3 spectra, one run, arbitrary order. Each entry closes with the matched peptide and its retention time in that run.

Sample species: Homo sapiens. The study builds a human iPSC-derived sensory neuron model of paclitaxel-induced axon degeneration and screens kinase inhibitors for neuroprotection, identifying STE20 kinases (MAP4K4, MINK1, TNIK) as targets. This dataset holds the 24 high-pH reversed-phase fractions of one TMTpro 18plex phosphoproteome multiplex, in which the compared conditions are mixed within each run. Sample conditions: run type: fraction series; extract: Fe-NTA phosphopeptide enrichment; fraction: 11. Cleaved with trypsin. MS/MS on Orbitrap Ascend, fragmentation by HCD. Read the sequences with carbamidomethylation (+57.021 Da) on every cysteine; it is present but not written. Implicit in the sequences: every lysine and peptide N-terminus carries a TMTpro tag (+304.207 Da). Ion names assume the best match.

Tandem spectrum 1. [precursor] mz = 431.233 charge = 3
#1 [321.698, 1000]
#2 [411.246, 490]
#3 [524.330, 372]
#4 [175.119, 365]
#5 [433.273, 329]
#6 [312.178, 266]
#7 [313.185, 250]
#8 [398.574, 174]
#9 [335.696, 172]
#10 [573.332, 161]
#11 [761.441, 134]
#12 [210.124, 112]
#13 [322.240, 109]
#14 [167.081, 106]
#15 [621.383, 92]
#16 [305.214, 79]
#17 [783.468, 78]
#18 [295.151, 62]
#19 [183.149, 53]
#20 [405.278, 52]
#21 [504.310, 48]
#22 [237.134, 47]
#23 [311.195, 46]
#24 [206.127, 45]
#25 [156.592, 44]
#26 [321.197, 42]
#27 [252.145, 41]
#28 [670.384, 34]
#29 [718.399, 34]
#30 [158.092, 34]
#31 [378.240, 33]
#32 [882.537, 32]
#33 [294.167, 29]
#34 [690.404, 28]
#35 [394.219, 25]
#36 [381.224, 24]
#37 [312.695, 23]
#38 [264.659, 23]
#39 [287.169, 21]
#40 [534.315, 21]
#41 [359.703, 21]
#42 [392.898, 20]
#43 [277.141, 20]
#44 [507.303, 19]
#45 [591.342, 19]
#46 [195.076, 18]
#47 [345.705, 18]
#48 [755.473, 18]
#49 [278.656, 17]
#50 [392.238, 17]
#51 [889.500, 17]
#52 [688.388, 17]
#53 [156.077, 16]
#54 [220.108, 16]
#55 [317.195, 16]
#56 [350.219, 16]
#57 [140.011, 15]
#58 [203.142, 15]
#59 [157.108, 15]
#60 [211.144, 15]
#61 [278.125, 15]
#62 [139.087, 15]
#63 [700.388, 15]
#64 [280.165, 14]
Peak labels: 175.12 (y1) | 312.18 (y2) | 156.59 (y2++) | 411.25 (y3) | 206.13 (y3++) | 524.33 (y4) | 621.38 (y5) | 311.20 (y5++) | 433.27 (b1) | 504.31 (b2) | 157.11 (y1-H2O) | 158.09 (y1-NH3) | 294.17 (y2-H2O) | 295.15 (y2-NH3) | 394.22 (y3-NH3) | 507.30 (y4-NH3) | 690.40 (y6-H3PO4) | 345.71 (y6-H3PO4++) | 761.44 (y7-H3PO4) | 381.22 (y7-H3PO4++) | 573.33 (b3-H3PO4) | 670.38 (b4-H3PO4) | 783.47 (b5-H3PO4) | 882.54 (b6-H3PO4) | 405.28 (a1) | 398.57 (precursor-H3PO4+++) | 183.15 (internal PL-CO) | 211.14 (internal PL) | 237.13 (internal VH) | 350.22 (internal LVH) | 305.21 (cleaved tag)
First choice: QAS[Phospho]PLVHR
Conf.: secure
RT (min): 39.0

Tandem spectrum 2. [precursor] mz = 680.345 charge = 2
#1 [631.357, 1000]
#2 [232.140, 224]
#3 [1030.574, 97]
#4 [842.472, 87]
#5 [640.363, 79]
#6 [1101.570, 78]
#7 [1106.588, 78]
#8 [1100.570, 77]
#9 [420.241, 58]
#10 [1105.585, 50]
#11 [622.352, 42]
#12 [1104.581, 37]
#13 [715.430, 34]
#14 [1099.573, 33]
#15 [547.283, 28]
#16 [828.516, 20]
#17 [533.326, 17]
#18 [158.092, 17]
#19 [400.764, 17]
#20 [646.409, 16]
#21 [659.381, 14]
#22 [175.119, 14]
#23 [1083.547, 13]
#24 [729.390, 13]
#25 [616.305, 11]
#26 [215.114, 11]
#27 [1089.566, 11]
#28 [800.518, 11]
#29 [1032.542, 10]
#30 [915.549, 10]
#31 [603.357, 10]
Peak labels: 175.12 (y1) | 232.14 (y2) | 547.28 (y5) | 420.24 (b1) | 533.33 (b2) | 646.41 (b3) | 158.09 (y1-NH3) | 215.11 (y2-NH3) | 616.31 (y6-H3PO4) | 729.39 (y7-H3PO4) | 842.47 (y8-H3PO4) | 715.43 (b4-H3PO4) | 828.52 (b5-H3PO4) | 915.55 (b6-H3PO4) | 1030.57 (b7-H3PO4) | 631.36 (precursor-H3PO4++)
First choice: DLLS[Phospho]ISDGR
Conf.: secure
RT (min): 53.1

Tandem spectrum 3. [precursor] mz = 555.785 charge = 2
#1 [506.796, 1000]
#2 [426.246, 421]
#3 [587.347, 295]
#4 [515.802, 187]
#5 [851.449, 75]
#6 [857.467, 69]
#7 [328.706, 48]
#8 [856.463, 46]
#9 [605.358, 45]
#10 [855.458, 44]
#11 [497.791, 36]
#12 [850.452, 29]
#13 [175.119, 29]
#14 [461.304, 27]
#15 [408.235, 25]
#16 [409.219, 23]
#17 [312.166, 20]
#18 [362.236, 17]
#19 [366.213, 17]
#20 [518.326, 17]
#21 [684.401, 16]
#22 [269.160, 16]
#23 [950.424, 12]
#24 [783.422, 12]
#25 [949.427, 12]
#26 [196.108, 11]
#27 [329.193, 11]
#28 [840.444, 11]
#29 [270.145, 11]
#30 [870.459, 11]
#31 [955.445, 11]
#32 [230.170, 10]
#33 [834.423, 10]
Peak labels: 175.12 (y1) | 329.19 (y3) | 426.25 (y4) | 362.24 (b1) | 461.30 (b2) | 518.33 (b3) | 312.17 (y3-NH3) | 408.24 (y4-H2O) | 409.22 (y4-NH3) | 587.35 (b4-H3PO4) | 684.40 (b5-H3PO4) | 506.80 (precursor-H3PO4++)
First choice: GVGS[Phospho]PPGR
Conf.: secure
RT (min): 29.1